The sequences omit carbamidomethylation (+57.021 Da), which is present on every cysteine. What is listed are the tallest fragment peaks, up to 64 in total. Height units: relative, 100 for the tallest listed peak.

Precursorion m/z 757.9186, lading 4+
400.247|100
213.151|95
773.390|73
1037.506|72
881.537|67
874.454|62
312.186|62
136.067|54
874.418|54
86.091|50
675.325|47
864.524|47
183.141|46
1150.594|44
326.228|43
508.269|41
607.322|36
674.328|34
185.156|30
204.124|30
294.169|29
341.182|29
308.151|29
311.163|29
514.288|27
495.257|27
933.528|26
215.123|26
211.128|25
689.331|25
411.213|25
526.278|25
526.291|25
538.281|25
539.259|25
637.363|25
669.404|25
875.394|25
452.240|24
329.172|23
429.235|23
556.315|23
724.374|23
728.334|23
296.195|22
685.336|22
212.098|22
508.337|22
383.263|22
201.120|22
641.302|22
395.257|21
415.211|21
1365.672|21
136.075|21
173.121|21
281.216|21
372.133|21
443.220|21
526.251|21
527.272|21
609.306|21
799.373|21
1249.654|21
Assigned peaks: 674.328 y6; 773.390 y7; 874.454 y8; 1037.506 y9; 1150.594 y10; 1249.654 y11; 881.537 b8; 864.524 b8-NH3; 372.133 CNP internal; 429.235 ITVD internal; 136.075 immonium Y
Top hit: VLLLSIQNPLYPITVDVLYTVCNPVGK - probable, 90%
PTMs: only the fixed ones | Chemical formula: C141H230N32O39S | Calculated mass: 3027.6719 Da | Error: -8.8 ppm | Bonds covered: 7 of 26 | Protein: Heterogeneous nuclear ribonucleoprotein L-like (HNRNPLL, Q8WVV9) | Protein's organism: Homo sapiens

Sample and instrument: Organism: Homo sapiens. Deep one-shot shotgun proteome profiling of a human induced pluripotent stem cell line using a two-meter monolithic silica C18 capillary column without prefractionation. Measurements were done in triplicate to build a customized protein database; there are no experimental groups. Recorded for this sample: strain: induced pluripotent stem cell line 606A1, passage 46; material: cell lysate. Digestion: trypsin. What were the spectra measured on? TripleTOF 5600.